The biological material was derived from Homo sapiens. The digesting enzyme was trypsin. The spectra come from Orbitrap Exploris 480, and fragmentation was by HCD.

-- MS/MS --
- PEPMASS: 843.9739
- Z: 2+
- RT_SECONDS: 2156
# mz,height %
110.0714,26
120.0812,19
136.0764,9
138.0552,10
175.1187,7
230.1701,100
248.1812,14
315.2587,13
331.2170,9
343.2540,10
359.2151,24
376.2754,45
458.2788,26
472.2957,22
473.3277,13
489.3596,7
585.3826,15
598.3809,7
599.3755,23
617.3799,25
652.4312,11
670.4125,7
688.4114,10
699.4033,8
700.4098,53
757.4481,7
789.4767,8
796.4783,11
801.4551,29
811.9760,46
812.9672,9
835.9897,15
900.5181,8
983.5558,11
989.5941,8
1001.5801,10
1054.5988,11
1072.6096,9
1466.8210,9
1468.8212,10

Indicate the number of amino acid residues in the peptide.
Number of residues: 10.

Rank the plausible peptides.
(tmt)-IDLETM(ox)SYIK(tmt)
Posterior probability: 0.99

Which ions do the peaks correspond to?
m/z 376.2754: y1
m/z 489.3596: y2
m/z 343.2540: b1
m/z 458.2788: b2
m/z 700.4098: b4
m/z 801.4551: b5
m/z 315.2587: a1
m/z 811.9760: precursor-CH4SO++
m/z 136.0764: immonium Y
m/z 230.1701: tag ion

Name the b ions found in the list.
b1, b2, b4 and b5.

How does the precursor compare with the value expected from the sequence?
The mass error is +1.0 ppm, as the calculated m/z is 843.9731.

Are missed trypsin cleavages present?
Count: 0.

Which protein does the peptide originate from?
Follistatin-related protein 5 (FSTL5, Q8N475), residues 629 to 638.